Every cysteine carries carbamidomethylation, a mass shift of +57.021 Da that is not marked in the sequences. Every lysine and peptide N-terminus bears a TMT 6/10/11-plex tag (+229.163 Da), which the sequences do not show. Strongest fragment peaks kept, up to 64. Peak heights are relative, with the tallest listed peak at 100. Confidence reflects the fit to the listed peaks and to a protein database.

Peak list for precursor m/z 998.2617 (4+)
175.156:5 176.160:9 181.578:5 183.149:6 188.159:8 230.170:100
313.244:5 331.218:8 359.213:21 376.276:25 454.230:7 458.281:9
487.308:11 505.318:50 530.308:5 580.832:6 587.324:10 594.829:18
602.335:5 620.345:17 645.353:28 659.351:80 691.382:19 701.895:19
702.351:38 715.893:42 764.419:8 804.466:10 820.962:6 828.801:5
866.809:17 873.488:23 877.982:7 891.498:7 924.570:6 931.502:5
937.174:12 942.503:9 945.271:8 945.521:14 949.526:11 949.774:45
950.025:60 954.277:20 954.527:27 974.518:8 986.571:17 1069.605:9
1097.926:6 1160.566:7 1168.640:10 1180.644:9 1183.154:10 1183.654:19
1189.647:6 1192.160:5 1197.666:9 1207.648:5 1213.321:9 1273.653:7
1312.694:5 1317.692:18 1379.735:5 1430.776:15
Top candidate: EVEDKEEIPINELKENQT(ph)IS(ph)LADEK [near certain]
Mods: phosphorylation on T18 and phosphorylation on S20; Calculated mass: 3989.0346 Da; Error: -4.2 ppm; Share of listed intensity explained: 56%; From protein: Inner membrane complex protein 1g, putative (PF3D7_0525800, Q8I3K7); Location: 172-196; Taxon: Plasmodium falciparum; Precursor neutral mass: 3989.018 Da
Peak identities: 376.276 y1, 505.318 y2, 620.345 y3, 691.382 y4, 804.466 y5, 359.213 b1, 458.281 b2, 587.324 b3, 702.351 b4, 530.308 b5++, 594.829 b6++, 1317.692 b7, 659.351 b7++, 1430.776 b8, 715.893 b8++, 764.419 b9++, 820.962 b10++, 877.982 b11++, 942.503 b12++, 487.308 y2-H2O, 602.335 y3-H2O, 873.488 y6-H3PO4, 986.571 y7-H3PO4, 331.218 a1, 454.230 int(PINE), 924.570 int(PINELK), 230.170 tag ion

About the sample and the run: The sample under study is from Plasmodium falciparum 3D7. Conditions of this sample: strain: 3D7 DiCre PP7-HA:loxP; material: schizonts (saponin-lysed parasite pellet); medium: RPMI 1640 with Albumax II in human erythrocytes; extract: SMOAC phosphopeptide enrichment, basic reversed-phase fractionation; tmt channels: vehicle (DMSO) vs rapamycin-induced PP7 disruption, 5 each; fraction: fraction 4. The proteins underwent trypsin digestion. Fragmentation: HCD; instrument: Orbitrap Eclipse.